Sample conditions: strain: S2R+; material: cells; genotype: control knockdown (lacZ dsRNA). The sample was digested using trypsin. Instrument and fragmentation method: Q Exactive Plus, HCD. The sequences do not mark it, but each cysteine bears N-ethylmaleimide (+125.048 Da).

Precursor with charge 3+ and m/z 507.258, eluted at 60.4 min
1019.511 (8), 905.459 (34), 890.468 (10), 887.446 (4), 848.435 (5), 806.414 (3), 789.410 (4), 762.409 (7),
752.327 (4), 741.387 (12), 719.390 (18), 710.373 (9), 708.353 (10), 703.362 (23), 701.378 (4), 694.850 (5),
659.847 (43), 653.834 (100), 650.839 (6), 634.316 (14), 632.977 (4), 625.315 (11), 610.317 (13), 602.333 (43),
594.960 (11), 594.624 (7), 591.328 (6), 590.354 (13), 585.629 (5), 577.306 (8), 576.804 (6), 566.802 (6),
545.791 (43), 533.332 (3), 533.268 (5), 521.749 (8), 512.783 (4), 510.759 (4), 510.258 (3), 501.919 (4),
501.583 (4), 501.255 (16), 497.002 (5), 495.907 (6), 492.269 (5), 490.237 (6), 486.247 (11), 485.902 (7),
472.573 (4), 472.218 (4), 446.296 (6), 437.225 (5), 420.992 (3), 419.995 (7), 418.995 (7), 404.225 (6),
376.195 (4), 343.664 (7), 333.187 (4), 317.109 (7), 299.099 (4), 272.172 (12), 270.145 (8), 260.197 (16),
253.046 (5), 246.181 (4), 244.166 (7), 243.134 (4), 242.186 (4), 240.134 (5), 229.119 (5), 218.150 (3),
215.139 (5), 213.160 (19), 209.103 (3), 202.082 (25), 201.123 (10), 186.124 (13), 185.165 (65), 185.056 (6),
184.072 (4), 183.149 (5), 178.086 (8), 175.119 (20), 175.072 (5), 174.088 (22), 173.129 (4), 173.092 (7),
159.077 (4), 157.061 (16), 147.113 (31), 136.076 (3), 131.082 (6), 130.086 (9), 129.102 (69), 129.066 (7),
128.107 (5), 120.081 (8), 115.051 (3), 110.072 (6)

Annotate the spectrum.
y1 147.113, y2 260.197, y4 446.296, y5 533.332, y6 590.354, y7 719.390, y8 848.435, y9 905.459, y11^2 545.791, y12^2 602.333, y13^2 659.847, y14^2 703.362, b2 202.082, b3 317.109, y1-18 129.102, y1-17 130.086, y2-18 242.186, y4-17^2 215.139, y7-18 701.378, y9-18 887.446, y13-18^2 650.839, y14-17^2 694.850, b2-18 184.072, b2-17 185.056, b3-18 299.099, a2 174.088, precursor-18^3 501.255, precursor-17^3 501.583, precursor-17^3 iso1 501.919

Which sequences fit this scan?
NSDLGKGEEGSSVLK, confident

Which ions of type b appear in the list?
b2 and b3.